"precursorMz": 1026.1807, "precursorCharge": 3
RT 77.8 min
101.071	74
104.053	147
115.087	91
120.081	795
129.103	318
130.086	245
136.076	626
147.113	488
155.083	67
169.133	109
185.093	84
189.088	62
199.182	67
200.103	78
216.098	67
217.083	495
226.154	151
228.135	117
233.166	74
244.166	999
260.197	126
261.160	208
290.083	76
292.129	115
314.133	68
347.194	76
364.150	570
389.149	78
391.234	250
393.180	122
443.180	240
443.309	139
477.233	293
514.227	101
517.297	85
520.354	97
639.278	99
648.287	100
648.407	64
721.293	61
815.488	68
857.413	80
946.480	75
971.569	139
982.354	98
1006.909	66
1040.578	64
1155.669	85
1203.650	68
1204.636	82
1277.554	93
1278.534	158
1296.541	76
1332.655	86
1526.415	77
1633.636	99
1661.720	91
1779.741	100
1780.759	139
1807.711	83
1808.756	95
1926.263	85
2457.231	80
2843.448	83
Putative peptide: SEFLILDNGNIPSEESQYQTYQFLLK
Match probability: 90%
Mods: none
Elemental formula: C140H210N32O46
Precursor error: +4.1 ppm
Protein: Phosphoenolpyruvate-protein phosphotransferase (ptsP, A0A0B7H0V0)
Ion assignments:
101.071	74 Q immonium
104.053	147 ?
115.087	91 ?
120.081	795 F immonium
129.103	318 y1-H2O
130.086	245 y1-NH3
136.076	626 Y immonium
147.113	488 y1
155.083	67 ?
169.133	109 ?
185.093	84 ?
189.088	62 a2
199.182	67 ?
200.103	78 ?
216.098	67 ?
217.083	495 b2
226.154	151 ?
228.135	117 ?
233.166	74 ?
244.166	999 ?
260.197	126 y2
261.160	208 ?
290.083	76 ?
292.129	115 ?
314.133	68 int(PSE)
347.194	76 ?
364.150	570 b3
389.149	78 ?
391.234	250 ?
393.180	122 int(YQT)
443.180	240 int(PSEE)
443.309	139 ?
477.233	293 b4
514.227	101 ?
517.297	85 ?
520.354	97 y4
639.278	99 ?
648.287	100 ?
648.407	64 y5
721.293	61 ?
815.488	68 ?
857.413	80 ?
946.480	75 ?
971.569	139 ?
982.354	98 ?
1006.909	66 ?
1040.578	64 y8
1155.669	85 ?
1203.650	68 y9
1204.636	82 ?
1277.554	93 ?
1278.534	158 ?
1296.541	76 ?
1332.655	86 ?
1526.415	77 ?
1633.636	99 ?
1661.720	91 ?
1779.741	100 ?
1780.759	139 ?
1807.711	83 ?
1808.756	95 ?
1926.263	85 ?
2457.231	80 ?
2843.448	83 y24-NH3

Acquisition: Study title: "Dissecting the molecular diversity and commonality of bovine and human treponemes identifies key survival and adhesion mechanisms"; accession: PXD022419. Sample conditions: material: cell pellet. The protease used was trypsin. Spectra were acquired on Q Exactive.